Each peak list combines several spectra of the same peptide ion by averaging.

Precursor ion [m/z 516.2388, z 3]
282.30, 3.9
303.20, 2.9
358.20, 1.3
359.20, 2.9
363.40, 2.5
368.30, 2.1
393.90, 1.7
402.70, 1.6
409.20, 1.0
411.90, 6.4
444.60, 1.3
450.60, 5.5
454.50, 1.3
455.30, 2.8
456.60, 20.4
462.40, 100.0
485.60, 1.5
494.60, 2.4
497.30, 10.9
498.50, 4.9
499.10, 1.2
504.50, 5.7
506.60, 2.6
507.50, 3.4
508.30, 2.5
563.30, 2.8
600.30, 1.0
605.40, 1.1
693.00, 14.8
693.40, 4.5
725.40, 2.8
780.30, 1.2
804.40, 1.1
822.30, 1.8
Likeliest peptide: YVGSFGNSSGEVDTK
Confidence in the match: 90%
Modified residues: none
Share of listed intensity explained: 55%
Cleavages seen: 4 of 14
Residues whose order the peaks leave open: Y1-F5, G6-N7, S9-E11, V12-K15
Labelled peaks: y4 (462.40), y7^2 (368.30), y8^2 (411.90), y10^2 (497.30), b7 (725.40)

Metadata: Source species: Rattus norvegicus. The peptide ions were fragmented by CID. Fragment masses are of low resolution, good to about 0.5 m/z.